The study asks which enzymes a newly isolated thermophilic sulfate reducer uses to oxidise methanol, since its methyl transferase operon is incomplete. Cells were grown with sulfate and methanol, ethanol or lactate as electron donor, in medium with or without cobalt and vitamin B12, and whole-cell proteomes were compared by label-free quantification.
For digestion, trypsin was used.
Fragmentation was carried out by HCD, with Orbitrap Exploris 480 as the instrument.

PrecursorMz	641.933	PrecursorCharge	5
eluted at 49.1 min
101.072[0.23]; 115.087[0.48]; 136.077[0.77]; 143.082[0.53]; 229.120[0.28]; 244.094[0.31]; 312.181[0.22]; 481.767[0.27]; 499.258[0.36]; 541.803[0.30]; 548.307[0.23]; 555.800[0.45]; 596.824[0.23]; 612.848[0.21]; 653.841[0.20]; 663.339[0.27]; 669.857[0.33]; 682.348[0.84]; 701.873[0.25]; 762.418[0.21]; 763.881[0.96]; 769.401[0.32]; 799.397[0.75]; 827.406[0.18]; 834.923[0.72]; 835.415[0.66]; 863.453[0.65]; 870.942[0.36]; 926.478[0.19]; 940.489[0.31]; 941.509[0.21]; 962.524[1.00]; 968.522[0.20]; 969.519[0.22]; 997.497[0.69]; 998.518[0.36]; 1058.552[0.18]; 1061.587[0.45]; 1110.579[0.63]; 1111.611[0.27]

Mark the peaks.
ion	m/z
y2 +HR	312.181
y4 +HV	548.307
y5 +D	663.339
y7 +TV	863.453
y8 +V	962.524
y8 2+	481.767
y9 +V	1061.587
y10 2+ +M	596.824
y11 2+ +N	653.841
y12 2+ +G	682.348
y13 2+ +Y	763.881
y14 2+ +A	799.397
y15 2+ +A	834.923
b2 +AA	143.082
b9	827.406
b10 +L	940.489
b11 +G	997.497
b11 2+	499.258
b12 +I	1110.579
b12 2+	555.800
b14 2+ +LD	669.857
b16 2+ +QA	769.401
a2	115.087
a11	969.519
int LD	229.120
int DQ	244.094
immonium Q	101.072
immonium Y	136.077

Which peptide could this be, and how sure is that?
AADGGLRDALGILDQAAAYGNMVVTVDHVHR
Certainty: almost certain, 99%

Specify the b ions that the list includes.
b2, b9, b10, b11, b12, b14 and b16.

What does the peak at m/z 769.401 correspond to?
The peak at m/z 769.401 comes from b16 2+, that is, the first 16 residues (AADGGLRDALGILDQA), charge 2+.